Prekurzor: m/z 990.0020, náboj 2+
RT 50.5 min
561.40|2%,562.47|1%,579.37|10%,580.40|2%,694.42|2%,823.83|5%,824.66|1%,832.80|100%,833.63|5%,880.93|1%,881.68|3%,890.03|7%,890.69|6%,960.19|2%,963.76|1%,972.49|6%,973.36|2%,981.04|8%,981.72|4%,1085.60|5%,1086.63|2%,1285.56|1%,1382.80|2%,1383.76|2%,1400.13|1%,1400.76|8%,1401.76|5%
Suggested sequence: LSN[Deamidated]HISSLFREDQIYR
Match probability: 75%
Interpreted peaks: 579.37 (y4); 694.42 (y5); 832.80 (y13^2); 890.03 (y14^2); 1400.76 (b12); 561.40 (y4-H2O); 1382.80 (b12-H2O); 972.49 (a9); 981.04 (prec-H2O^2); 580.40 (y4+i); 1401.76 (b12+i)

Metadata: The specimen is from Homo sapiens. Sample details: genotype: G6PD site-specific acetyl-lysine K403; extract: in-gel trypsin digest of G6PD band. Digestion enzyme: trypsin. Instrument: LTQ Orbitrap; fragmentation: CID. Fragments were measured at unit resolution, so match them within 0.5 m/z.